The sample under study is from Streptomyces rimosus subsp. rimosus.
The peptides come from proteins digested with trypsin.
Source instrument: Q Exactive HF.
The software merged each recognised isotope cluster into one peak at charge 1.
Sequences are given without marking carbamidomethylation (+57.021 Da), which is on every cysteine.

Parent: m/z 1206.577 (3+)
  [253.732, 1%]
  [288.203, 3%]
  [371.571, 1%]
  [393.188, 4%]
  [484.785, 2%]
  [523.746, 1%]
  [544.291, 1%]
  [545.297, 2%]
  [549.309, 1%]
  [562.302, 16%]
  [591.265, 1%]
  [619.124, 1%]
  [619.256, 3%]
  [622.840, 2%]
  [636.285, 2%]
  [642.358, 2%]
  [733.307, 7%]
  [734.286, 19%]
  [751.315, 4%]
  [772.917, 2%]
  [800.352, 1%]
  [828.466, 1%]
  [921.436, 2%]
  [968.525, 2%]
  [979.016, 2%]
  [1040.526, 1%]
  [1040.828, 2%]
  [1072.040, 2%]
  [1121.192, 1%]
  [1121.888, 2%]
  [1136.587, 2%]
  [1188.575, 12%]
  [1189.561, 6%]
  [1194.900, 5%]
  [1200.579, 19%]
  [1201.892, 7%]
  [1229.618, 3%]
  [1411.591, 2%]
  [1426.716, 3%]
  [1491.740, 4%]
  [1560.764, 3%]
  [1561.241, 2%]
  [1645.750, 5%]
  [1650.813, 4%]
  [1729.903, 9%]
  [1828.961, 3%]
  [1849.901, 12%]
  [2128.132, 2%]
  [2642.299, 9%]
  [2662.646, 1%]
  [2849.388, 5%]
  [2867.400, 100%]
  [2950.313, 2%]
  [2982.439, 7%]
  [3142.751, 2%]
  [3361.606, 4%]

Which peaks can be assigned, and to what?
288.203 y2, 484.785 y8²⁺, 545.297 y4, 549.309 y9²⁺, 619.256 b6-NH3, 622.840 y10²⁺, 636.285 b6, 642.358 y5, 733.307 b7-H2O, 734.286 b7-NH3, 751.315 b7, 772.917 y13²⁺, 979.016 y17²⁺, 1072.040 y19²⁺, 1491.740 y27²⁺, 1729.903 y15, 1828.961 y16, 2642.299 y24, 2849.388 y26-H2O, 2867.400 y26, 2982.439 y27, 3361.606 y31

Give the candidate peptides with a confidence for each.
QQGGQHDPQGQGEQGEQVGQTAQFEAVRPEQLR 0.99